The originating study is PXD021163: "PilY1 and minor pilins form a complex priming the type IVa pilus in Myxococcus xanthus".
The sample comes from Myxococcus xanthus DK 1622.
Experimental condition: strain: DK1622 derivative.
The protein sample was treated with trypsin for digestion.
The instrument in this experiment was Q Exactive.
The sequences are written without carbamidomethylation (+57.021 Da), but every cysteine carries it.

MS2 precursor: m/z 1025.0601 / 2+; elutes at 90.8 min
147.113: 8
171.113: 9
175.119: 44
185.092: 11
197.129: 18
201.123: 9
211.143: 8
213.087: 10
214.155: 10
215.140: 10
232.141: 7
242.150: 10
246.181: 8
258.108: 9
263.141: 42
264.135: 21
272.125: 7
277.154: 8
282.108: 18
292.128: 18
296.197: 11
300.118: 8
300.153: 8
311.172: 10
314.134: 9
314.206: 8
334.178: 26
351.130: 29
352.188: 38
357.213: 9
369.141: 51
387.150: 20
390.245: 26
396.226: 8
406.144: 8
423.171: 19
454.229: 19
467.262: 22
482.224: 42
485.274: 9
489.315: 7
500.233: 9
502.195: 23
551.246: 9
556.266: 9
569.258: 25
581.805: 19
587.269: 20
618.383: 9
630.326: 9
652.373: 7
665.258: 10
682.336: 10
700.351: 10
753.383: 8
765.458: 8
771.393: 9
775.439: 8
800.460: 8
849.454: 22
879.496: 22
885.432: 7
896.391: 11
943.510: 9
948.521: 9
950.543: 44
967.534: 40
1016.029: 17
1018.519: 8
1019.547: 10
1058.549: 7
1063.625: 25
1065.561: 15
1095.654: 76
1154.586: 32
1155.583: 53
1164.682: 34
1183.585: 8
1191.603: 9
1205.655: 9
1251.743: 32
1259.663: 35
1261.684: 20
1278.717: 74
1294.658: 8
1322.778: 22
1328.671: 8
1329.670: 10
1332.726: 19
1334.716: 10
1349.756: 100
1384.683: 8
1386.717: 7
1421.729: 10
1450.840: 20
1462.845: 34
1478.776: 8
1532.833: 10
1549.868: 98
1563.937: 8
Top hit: DPSSISLANTLANLYVSKR, 90%
Elemental formula: C89H149N25O30
Error: +7.5 ppm
Cleavages seen: 17 of 18
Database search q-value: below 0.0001
Taxon: Myxococcus xanthus
Precursor neutral mass: 2048.106 Da
Order not shown by the fragments: S17-K18
Identified fragments: y1 = 175.119, y3 = 390.245, y4 = 489.315, y5 = 652.373, y6 = 765.458, y7 = 879.496, y8 = 950.543, y9 = 1063.625, y10 = 1164.682, y11 = 1278.717, y12 = 1349.756, y13 = 1462.845, y14 = 1549.868, y14^2+ = 775.439, y18^2+ = 967.534, b2 = 213.087, b3 = 300.118, b4 = 387.150, b5 = 500.233, b6 = 587.269, b7 = 700.351, b8 = 771.393, b9 = 885.432, y11-17 = 1261.684, y12-17 = 1332.726, y14-17 = 1532.833, b3-18 = 282.108, b4-18 = 369.141, b5-18 = 482.224, b6-18 = 569.258, b7-18 = 682.336, b8-18 = 753.383, a2 = 185.092, a3 = 272.125, int. TL-18 = 197.129, int. SI = 201.123, int. TL = 215.140, int. YV = 263.141, int. LY = 277.154, int. ISL-18 = 296.197, int. ISL = 314.206